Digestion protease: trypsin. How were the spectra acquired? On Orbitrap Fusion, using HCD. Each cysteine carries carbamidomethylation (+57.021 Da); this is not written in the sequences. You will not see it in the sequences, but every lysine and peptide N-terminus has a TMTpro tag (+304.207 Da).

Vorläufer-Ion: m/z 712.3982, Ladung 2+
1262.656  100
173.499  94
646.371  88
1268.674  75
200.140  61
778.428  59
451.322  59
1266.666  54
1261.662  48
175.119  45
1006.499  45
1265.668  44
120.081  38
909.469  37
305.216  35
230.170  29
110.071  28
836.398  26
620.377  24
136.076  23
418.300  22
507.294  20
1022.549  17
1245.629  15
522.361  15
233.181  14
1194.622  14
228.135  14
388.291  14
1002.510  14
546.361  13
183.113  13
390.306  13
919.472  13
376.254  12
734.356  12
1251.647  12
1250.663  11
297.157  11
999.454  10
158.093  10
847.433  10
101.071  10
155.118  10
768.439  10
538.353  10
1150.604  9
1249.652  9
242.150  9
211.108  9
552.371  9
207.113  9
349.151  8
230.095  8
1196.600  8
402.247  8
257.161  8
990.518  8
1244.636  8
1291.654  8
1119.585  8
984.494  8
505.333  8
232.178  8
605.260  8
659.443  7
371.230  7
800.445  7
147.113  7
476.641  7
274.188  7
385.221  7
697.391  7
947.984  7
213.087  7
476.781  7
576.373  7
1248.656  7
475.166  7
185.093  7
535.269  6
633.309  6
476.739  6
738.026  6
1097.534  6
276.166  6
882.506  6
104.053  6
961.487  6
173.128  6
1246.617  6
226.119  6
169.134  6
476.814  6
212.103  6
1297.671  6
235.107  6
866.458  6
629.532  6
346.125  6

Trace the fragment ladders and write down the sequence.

The 2+ precursor at m/z 712.3982 corresponds to a neutral mass of 1422.782 Da.

The y ions, taken from the C-terminus, build up from water plus a proton (19.018):
y1 175.119: +156.101 = R
y2 274.188: +99.069 = V
y3 402.247: +128.059 = Q
y5 646.371: +244.124 = a gap (could be F + P, or L/I + M, in either order)
y(n) 919.472: +273.101 = a gap (could be C(+57.02) + L/I, or S + W, in either order)
y(n) 1006.499: +87.027 = S
Step from the final y ion to the whole peptide (MH+): 417.29 = L/I with the terminal +304.21

From a start of one proton (1.007), the b ions read from the N-terminal end:
b1 418.300: +417.293 = L/I with the terminal +304.21
b2 505.333: +87.033 = S
b3 576.373: +71.040 = A
b5 778.428: +202.055 = a gap (could be D + S, in either order)
b6 909.469: +131.041 = M
b7 1022.549: +113.080 = L/I
b8 1150.604: +128.055 = Q
Beyond the last b ion, up to the whole peptide (MH+, less water): 255.17 = a gap (could be R + V, in either order)

Partial sequence: LSA[202.055]MLQVR. Leu and Ile weigh the same, so both are written L.

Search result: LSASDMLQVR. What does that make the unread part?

- SD: calculated 202.059, observed 202.055
Its calculated mass is 1422.783 Da, and the precursor gives 1422.782.

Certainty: 99%
Fragment ions:
m/z 175.119: y1+
m/z 274.188: y2+
m/z 402.247: y3+
m/z 646.371: y5+
m/z 919.472: y8+
m/z 1006.499: y9+
m/z 418.300: b1+
m/z 505.333: b2+
m/z 576.373: b3+
m/z 778.428: b5+
m/z 909.469: b6+
m/z 1022.549: b7+
m/z 1150.604: b8+
m/z 158.093: y1-NH3+
m/z 257.161: y2-NH3+
m/z 385.221: y3-NH3+
m/z 390.306: a1+
m/z 101.071: imm Q
m/z 104.053: imm M
m/z 305.216: tag ion